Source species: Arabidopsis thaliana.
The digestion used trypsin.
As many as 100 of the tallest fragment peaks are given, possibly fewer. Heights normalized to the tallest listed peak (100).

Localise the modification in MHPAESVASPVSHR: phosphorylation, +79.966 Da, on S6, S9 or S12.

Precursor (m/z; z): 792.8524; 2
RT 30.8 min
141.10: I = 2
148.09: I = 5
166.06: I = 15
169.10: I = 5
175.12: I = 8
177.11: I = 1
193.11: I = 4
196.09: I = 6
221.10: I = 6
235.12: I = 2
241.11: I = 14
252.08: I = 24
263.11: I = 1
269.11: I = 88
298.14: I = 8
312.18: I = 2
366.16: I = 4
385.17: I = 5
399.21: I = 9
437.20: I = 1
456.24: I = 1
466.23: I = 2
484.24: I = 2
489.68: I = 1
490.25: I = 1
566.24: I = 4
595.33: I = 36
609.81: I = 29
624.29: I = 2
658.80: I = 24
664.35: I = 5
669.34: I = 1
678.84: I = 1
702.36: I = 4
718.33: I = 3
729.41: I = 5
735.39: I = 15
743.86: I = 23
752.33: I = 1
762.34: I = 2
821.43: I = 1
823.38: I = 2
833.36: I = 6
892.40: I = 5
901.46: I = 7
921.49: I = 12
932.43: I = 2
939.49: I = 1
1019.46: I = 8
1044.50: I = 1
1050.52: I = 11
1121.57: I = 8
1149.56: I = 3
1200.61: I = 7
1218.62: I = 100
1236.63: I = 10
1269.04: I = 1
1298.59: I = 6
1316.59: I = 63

The peptide is MHPAESVAS[Phospho]PVSHR, with the modification on S9. Evidence: b8 at 823.38, y7 at 833.36 and y8 at 932.43. Fits S9. Does not fit S6. Compatible with y3 at 399.21 and y5 at 595.33: S9. Not compatible: S12.

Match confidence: 0.99
Peaks accounted for: PA-CO internal (141.10) | PA internal (169.10) | y1 (175.12) | HP internal (235.12) | a2 (241.11) | b2 (269.11) | PAE internal (298.14) | y2 (312.18) | b3 (366.16) | PAES internal (385.17) | y3 (399.21) | b4 (437.20) | PAESV internal (484.24) | b5 (566.24) | y5 (595.33) | y12-H3PO4 2+ (609.81) | y12 2+ (658.80) | y6-H3PO4 (664.35) | y13-H2O 2+ (718.33) | y7-H3PO4 (735.39) | precursor-H3PO4 2+ (743.86) | b7 (752.33) | b8 (823.38) | y7 (833.36) | b9-H3PO4 (892.40) | y9-H3PO4 (921.49) | y8 (932.43) | y9 (1019.46) | y10-H3PO4 (1050.52) | y11-H3PO4 (1121.57) | y12-H3PO4 (1218.62) | y12-H2O (1298.59) | y12 (1316.59)